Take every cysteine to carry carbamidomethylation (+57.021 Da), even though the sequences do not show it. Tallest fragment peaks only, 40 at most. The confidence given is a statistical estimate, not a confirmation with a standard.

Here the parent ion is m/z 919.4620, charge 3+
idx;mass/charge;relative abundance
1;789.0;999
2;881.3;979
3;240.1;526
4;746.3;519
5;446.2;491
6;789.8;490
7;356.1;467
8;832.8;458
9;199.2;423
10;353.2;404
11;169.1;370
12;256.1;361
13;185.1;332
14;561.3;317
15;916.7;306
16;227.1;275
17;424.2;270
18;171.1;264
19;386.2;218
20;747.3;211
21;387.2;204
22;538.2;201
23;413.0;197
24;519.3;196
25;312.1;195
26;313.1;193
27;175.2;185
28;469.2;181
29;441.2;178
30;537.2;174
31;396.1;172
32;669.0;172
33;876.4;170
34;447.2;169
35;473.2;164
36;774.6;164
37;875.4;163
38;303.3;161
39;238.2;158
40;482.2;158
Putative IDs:
1. ITNGPEELAAPSPAALADYEGKDVATR (prob. 0.90)
Modifications: none; Calculated monoisotopic mass: 2755.3665 Da; Error: -0.8 ppm; Bond coverage: 10 of 26; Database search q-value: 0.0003; Order taken from the database: I1-G4, P5-A9, P13-Y19, G21-K22, V24-T26
Explained peaks: y(1) at 175.2, y(4) at 446.2, y(5) at 561.3, y(7) at 746.3, y(8) at 875.4, y(15)++ at 789.0, y(16)++ at 832.8, y(17)++ at 881.3, y(18)++ at 916.7, b(4) at 386.2, b(3)-NH3 at 312.1, y(4) iso1 at 447.2, y(7) iso1 at 747.3

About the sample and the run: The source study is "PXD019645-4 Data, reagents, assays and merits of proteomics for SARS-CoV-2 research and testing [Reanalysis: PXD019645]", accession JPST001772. Enzyme used for proteolysis: trypsin. The instrument in this experiment was Orbitrap Fusion Lumos. Fragment m/z values are accurate only to about 0.5.